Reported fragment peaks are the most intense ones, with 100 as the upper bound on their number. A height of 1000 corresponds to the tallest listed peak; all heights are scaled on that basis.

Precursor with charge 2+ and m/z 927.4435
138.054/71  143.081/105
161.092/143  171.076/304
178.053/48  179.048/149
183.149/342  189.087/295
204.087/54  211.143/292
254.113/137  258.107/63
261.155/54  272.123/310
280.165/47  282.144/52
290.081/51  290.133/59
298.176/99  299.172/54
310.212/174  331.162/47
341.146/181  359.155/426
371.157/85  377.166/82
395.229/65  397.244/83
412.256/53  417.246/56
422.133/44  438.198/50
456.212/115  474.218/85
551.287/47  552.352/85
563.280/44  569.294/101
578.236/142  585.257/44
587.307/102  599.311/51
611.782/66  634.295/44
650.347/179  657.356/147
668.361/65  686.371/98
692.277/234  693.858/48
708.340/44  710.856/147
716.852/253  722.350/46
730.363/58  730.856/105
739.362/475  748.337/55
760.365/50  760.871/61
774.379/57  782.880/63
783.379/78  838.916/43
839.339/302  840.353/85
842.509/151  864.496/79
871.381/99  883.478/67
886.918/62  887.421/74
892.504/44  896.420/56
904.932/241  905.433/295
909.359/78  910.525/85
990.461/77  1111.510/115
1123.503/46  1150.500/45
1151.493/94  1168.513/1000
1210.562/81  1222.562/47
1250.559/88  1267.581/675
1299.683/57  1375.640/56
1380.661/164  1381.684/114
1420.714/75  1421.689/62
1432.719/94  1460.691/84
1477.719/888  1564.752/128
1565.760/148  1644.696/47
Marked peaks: 179.048 = y1 | 422.133 = y3 | 578.236 = y4 | 692.277 = y5 | 839.339 = y6 | 1168.513 = y8 | 1267.581 = y9 | 634.295 = y9^2 | 1380.661 = y10 | 1477.719 = y11 | 739.362 = y11^2 | 1564.752 = y12 | 782.880 = y12^2 | 189.087 = b2 | 290.133 = b3 | 377.166 = b4 | 474.218 = b5 | 587.307 = b6 | 686.371 = b7 | 1432.719 = b12 | 290.081 = y2-H2O | 909.359 = y7-NH3 | 1150.500 = y8-H2O | 1151.493 = y8-NH3 | 1250.559 = y9-NH3 | 1460.691 = y11-NH3 | 730.363 = y11-H2O^2 | 730.856 = y11-NH3^2 | 171.076 = b2-H2O | 272.123 = b3-H2O | 359.155 = b4-H2O | 456.212 = b5-H2O | 569.294 = b6-H2O | 668.361 = b7-H2O | 161.092 = a2 | 183.149 = PI-CO internal | 211.143 = PI internal | 280.165 = SPI-H2O internal | 298.176 = SPI internal | 310.212 = PIV internal | 397.244 = SPIV internal | 783.379 = y12^2+i | 1565.760 = y12+i
Assignment: TSTSPIVK[Glutaryl]SFNRNEC[Carbamidomethyl]
Match confidence: 0.90
Explained intensity: 64% | Bonds covered: 11 of 14 | Order not fixed by the main ion series: T1-S2, K8-S9, N13-E14

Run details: Digested with trypsin. Recorded with HCD fragmentation (instrument: Q Exactive).